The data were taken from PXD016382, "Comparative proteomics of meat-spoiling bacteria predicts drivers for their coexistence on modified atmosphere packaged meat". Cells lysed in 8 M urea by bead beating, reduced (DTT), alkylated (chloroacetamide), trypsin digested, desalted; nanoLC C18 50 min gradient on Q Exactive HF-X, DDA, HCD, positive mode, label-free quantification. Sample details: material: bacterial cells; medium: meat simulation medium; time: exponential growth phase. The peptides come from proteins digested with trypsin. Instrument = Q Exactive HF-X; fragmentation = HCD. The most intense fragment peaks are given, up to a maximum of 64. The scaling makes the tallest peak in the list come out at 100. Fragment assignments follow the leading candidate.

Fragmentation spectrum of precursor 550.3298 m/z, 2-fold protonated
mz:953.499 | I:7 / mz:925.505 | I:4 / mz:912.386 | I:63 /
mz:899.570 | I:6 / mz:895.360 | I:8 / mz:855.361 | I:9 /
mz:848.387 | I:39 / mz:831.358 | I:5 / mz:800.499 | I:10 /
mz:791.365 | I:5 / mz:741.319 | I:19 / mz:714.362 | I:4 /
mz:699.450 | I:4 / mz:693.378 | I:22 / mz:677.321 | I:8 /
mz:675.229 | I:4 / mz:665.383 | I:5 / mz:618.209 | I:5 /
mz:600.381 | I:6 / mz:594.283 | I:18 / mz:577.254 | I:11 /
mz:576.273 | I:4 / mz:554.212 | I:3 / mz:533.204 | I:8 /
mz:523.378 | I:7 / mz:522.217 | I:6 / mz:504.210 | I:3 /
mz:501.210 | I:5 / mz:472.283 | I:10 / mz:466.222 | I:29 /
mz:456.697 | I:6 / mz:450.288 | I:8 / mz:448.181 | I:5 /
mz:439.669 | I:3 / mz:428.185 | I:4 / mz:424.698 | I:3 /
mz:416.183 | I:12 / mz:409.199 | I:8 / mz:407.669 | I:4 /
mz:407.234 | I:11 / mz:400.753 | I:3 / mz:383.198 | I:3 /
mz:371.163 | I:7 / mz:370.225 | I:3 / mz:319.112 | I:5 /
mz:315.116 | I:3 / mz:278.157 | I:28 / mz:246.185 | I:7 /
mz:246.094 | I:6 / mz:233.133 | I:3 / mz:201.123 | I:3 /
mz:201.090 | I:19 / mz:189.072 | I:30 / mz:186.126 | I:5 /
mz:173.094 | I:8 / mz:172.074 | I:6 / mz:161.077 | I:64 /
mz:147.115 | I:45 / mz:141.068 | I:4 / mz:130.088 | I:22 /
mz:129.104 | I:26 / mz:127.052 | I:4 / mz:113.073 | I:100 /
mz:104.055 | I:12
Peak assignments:
129.104 → y1-H2O
130.088 → y1-NH3
147.115 → y1
173.094 → a2
201.090 → b2
246.185 → y2
383.198 → b4-H2O
400.753 → y7^2
450.288 → y8^2
472.283 → y4
600.381 → y5
699.450 → y6
800.499 → y7
899.570 → y8
Proposed peptide: AEVTVKPEVK (99%)
Mods: none | Formula: C49H86N12O16 | Mass error: +15.1 ppm | Measured neutral mass: 1098.645 Da | Specificity: one end was not made by the enzyme | Order taken from the database: A1-E2, P7-E8